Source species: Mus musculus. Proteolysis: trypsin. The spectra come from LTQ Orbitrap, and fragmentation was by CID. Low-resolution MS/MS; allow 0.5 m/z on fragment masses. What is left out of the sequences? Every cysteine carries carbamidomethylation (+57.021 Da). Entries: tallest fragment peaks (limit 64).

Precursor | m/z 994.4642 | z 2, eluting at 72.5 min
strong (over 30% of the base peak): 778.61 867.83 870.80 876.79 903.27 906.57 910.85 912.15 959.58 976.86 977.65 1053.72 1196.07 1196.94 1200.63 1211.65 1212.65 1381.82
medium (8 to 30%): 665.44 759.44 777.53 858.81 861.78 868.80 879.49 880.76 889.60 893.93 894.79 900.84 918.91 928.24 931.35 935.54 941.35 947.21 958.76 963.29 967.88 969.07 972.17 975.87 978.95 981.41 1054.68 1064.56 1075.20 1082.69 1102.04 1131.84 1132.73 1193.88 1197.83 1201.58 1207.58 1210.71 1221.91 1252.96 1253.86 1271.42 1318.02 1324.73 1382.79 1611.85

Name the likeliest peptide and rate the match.
TFQDDGLGTFQLHYQAF (confident)

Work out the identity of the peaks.
665.44  y5
759.44  b7-H2O
777.53  b7
778.61  y6
870.80  y15²⁺
876.79  b15²⁺
906.57  y7
912.15  b16²⁺
935.54  b9
1053.72  y8
1054.68  y8 iso1
1064.56  b10-H2O
1082.69  b10
1210.71  b11
1211.65  y10
1212.65  y10 iso1
1324.73  y11
1381.82  y12
1382.79  y12 iso1
1611.85  y14

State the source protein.
Seizure 6-like protein (Sez6l, Q6P1D5), residues 313 to 329.

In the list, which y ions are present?
y5, y6, y7, y8, y10, y11, y12, y14 and y15.